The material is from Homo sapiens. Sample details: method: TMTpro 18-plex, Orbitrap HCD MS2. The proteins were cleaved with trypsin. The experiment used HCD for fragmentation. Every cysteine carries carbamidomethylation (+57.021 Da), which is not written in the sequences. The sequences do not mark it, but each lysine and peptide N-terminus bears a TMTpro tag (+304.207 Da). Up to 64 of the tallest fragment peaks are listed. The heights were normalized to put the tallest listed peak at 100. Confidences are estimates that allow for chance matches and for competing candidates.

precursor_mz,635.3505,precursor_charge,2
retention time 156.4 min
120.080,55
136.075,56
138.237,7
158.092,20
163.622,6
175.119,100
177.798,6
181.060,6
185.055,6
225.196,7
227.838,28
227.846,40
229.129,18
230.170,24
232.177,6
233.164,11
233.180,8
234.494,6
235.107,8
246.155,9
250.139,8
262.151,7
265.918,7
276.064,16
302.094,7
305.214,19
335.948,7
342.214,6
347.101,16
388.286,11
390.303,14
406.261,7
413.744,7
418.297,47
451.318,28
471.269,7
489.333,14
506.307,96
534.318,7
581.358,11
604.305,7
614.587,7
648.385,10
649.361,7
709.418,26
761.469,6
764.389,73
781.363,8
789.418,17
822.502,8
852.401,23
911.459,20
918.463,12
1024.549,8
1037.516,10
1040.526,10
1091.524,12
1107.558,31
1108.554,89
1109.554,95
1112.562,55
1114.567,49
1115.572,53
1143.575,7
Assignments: 175.119: y(1) +R | 246.155: y(2) +A | 506.307: y(4) +FL | 781.363: y(6) +CD | 852.401: y(7) +A | 418.297: b(1) +L | 489.333: b(2) +A | 649.361: b(3) +C | 764.389: b(4) +D | 911.459: b(5) +F | 1024.549: b(6) +L | 158.092: y(1)-17 | 229.129: y(2)-17 | 342.214: y(3)-17 | 604.305: y(5)-17 | 390.303: a(1) | 347.101: ACD internal | 120.080: imm(F) | 305.214: intact tag
Call: LACDFLAR (firm, 99%)
Modifications: only the fixed ones | Elemental formula: C50[13C]7H93N13[15N]2O15S | Theoretical neutral mass: 1268.6872 Da | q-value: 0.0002 | Neutral mass: 1268.686 Da | Order taken from the database: none